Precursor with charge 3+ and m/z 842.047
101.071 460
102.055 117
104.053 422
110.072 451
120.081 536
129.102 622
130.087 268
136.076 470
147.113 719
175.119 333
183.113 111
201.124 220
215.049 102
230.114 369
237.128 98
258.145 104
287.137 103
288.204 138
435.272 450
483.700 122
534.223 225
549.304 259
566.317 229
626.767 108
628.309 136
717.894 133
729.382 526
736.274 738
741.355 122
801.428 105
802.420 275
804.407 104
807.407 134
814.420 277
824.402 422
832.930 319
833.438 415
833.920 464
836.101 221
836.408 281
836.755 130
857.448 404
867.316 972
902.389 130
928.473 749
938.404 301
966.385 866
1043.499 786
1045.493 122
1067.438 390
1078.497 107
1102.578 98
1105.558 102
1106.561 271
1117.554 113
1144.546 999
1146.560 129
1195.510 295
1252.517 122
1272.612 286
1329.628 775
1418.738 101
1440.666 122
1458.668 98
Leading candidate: MRDM(ox)GEMVTQGQTDAQYMFLR
ID confidence: 65%
Next best: M(ox)RDMGEMVTQGQTDAQYMFLR 35%
Measured neutral mass: 2523.119 Da
Ion assignments for the leading candidate:
mz,ion
175.12,y1
288.20,y2
435.27,y3
566.32,y4
729.38,y5
857.45,y6
928.47,y7
1043.50,y8
1144.55,y9
1272.61,y10
1329.63,y11
736.27,b6
867.32,b7
966.39,b8
483.70,b8++
1067.44,b9
534.22,b9++
1195.51,b10
1252.52,b11
626.77,b11++
1440.67,y12-NH3
902.39,b8-CH4SO
183.11,int VT-H2O
201.12,int VT
230.11,int TQ
287.14,int TQG
101.07,imm. Q
102.06,imm. E
104.05,imm. M
120.08,imm. F
136.08,imm. Y

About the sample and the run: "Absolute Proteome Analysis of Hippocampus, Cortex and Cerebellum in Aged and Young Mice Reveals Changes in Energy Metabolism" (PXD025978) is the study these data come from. Material from Mus musculus was analysed. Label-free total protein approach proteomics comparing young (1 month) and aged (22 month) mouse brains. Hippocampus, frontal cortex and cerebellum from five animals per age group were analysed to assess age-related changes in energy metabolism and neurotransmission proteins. Digestion was done with trypsin. Setup: Q Exactive HF, HCD.